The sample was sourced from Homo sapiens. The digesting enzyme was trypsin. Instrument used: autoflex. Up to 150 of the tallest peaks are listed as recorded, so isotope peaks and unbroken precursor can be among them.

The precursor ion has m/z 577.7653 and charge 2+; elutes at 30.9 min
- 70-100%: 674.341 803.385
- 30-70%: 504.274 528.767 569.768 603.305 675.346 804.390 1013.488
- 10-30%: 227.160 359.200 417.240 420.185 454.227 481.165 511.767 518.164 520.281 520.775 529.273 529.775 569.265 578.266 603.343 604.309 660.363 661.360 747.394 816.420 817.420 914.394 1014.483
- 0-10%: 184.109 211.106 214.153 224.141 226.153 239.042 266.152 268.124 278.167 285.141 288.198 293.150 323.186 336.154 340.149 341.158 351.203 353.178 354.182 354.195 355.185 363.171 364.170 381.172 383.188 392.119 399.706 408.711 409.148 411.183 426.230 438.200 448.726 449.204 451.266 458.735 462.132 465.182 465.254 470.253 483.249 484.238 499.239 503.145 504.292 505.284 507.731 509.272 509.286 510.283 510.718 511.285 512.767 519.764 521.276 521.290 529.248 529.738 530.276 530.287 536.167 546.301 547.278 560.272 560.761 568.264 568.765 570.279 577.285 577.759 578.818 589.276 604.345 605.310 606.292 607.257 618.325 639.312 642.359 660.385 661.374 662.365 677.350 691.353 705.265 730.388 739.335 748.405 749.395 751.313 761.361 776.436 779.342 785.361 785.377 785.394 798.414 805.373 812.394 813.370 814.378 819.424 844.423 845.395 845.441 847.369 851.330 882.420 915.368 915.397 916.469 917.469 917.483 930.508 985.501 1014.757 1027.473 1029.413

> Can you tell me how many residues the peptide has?
It has 10 residues.

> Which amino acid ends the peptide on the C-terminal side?
R, that is, arginine.

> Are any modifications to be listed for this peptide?
Yes, the peptide bears phosphorylation on S2.

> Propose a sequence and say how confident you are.
  AS[Phospho]LEAGEELR (0.90)

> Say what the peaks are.
288.20 y2
417.24 y3
603.31 y5
674.34 y6
803.39 y7
916.47 y8
458.74 y8++
239.04 b2
481.17 b4
529.25 y4-NH3
293.15 y5-H2O++
785.38 y7-H2O
985.50 y9-H3PO4
383.19 b4-H3PO4
454.23 b5-H3PO4
882.42 b9-H3PO4
528.77 precursor-H3PO4++
529.27 precursor-H3PO4++ isotope
529.78 precursor-H3PO4++ 2nd isotope
530.28 precursor-H3PO4++ 3rd isotope
604.31 y5 isotope
605.31 y5 2nd isotope
675.35 y6 isotope
804.39 y7 isotope
917.47 y8 isotope

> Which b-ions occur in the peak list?
b2 and b4.

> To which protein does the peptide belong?
Adhesion G protein-coupled receptor A2 (ADGRA2, Q96PE1), residues 965 to 974.

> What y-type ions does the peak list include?
y2, y3, y5, y6, y7 and y8.

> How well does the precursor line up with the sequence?
Since the calculated m/z is 577.7581, the error works out to +12.5 ppm.